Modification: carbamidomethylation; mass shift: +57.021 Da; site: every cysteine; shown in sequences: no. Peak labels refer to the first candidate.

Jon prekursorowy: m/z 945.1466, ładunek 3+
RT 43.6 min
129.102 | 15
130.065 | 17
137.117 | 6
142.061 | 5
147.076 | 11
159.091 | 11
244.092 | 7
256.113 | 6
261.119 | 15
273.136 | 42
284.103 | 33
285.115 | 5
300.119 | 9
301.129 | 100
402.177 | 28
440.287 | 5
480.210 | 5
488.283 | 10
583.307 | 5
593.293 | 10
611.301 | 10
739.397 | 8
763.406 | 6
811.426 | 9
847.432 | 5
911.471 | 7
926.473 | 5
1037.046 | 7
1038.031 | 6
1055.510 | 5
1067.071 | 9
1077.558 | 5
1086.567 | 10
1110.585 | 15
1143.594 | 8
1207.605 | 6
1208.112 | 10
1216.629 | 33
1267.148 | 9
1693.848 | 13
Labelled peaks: y1 +Q 147.076; y2 +N 261.119; y4 +KV 488.283; y6 +FQ 763.406; y7 +Y 926.473; y8 +E 1055.510; y15 1693.848; y15++ 847.432; y16++ +K 911.471; y19++ +PTI 1067.071; y20++ +S 1110.585; y22++ +PD 1216.629; y23++ +T 1267.148; b2 +NW 301.129; b3 +T 402.177; y2-NH3 244.092; y9-H2O++ 583.307; y22-NH3++ 1208.112; b2-NH3 284.103; a2 273.136; internal PDS 300.119; internal PTIK 440.287; internal PDSPTI 611.301; immonium W 159.091
Proposed peptide: NWTPDSPTIKPSPAASKEYFQKVNQ
Certainty: 0.99
Modifications: none | Monoisotopic mass: 2832.4083 Da | Intensity explained: 76% | Cleavages seen: 12 of 24 | Protein match: Thioredoxin-dependent peroxide reductase, mitochondrial (PRDX3, P30048) | Taxon: Homo sapiens | Residues the ladder does not order: N1-W2, P4-D5, P7-I9, P11-K17, F20-Q21, K22-V23

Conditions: Derived from Homo sapiens. Experimental condition: strain: MCF-7; material: cell lysate; method: SILAC, Q Exactive; silac pair: MCF-7 vs MCF-7 control. MS2 fragmentation method: HCD.